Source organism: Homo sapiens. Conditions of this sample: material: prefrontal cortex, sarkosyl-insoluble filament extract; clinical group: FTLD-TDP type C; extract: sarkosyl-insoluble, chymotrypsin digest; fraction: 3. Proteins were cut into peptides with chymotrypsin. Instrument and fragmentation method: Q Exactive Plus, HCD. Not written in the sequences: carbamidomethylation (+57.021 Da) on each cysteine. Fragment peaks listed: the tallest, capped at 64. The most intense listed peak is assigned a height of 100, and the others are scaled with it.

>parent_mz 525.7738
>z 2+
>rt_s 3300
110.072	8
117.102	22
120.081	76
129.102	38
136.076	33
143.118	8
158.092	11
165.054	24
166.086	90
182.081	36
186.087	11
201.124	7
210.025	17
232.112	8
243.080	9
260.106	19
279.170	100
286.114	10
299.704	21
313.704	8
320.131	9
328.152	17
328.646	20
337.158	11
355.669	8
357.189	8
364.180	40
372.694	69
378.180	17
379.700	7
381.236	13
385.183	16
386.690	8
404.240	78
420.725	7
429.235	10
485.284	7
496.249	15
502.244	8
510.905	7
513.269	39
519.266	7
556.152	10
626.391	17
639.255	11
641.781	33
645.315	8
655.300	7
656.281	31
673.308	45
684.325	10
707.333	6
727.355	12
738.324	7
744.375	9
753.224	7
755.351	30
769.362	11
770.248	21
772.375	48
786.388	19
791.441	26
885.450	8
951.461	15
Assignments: y1 at 166.086, y2 at 279.170, y7 at 791.441, y8 at 951.461, b2 at 260.106, b4 at 502.244, b6 at 673.308, b6++ at 337.158, b7 at 772.375, b7++ at 386.690, b8 at 885.450, b6-H2O at 655.300, b6-NH3 at 656.281, b6-H2O++ at 328.152, b6-NH3++ at 328.646, b7-NH3 at 755.351, b7-NH3++ at 378.180, a2 at 232.112, a6 at 645.315, a7 at 744.375, int(NNG) at 286.114, int(KNN) at 357.189, int(NNGV) at 385.183, F immonium at 120.081
Candidate: VCKNNGVLF, probability 0.99
Modifications: only the fixed ones | Intensity explained: 46% | Bond coverage: 6 of 8 | Neutral mass: 1049.533 Da | Residues whose order the peaks leave open: K3-N4, N5-G6